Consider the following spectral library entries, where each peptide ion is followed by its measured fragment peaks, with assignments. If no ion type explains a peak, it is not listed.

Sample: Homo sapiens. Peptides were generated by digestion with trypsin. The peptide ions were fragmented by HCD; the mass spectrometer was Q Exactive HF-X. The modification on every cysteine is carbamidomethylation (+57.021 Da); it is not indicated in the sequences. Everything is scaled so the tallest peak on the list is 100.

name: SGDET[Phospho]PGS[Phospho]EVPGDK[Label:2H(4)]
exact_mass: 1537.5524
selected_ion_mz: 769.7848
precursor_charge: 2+
mass: [1052.463,1021.354,969.420,871.447,774.396,519.307,472.167,420.239,402.229,323.186,270.108,260.087]
i: [5,11,13,27,6,6,14,100,8,7,8,12]
assignment: ["y10-H3PO4","b10-H3PO4","y9","y9-H3PO4","y8-H3PO4","y5","b5-H3PO4","y4","y4-H2O","y3","PGD internal","b3"]
Estimated probability: 98%